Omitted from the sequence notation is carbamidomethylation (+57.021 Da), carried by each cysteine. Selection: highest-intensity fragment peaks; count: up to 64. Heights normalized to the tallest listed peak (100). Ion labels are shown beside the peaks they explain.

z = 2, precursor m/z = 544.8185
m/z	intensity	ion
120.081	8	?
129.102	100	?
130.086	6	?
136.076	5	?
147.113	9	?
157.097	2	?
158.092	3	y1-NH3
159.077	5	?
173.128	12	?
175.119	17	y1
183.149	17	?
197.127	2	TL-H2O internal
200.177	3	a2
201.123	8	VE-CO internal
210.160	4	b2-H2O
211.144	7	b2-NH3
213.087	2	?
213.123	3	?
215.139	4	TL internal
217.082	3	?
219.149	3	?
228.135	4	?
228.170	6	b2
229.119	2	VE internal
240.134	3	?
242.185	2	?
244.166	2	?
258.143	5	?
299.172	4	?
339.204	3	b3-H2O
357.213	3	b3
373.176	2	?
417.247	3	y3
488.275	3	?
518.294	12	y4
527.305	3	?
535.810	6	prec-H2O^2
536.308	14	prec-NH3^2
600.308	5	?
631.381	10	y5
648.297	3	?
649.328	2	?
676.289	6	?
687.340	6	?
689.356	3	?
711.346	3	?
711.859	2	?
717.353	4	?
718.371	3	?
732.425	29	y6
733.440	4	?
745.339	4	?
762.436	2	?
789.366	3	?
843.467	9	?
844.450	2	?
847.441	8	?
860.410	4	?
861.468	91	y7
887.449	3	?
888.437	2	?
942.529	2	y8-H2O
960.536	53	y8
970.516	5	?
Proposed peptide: KVETLTLER (very high, 99%)
Calculated monoisotopic mass: 1087.6237 Da
Cleavages seen: 7 of 8
Source protein: Uncharacterized protein (AWC38_SpisGene1471, A0A2B4SYK6)
Position in protein: 785-793
Observed mass: 1087.622 Da
Order not fixed by the main ion series: L7-E8

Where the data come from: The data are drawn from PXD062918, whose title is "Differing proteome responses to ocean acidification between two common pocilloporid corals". The sample analysed here came from Stylophora pistillata. Conditions of this sample: material: whole body tissue; treatment: seawater pCO2 ~940 ppm; time: 62 days; medium: seawater at 28 C; method: Q Exactive HF, label-free. Digestion protease: trypsin. Fragmentation was carried out by HCD.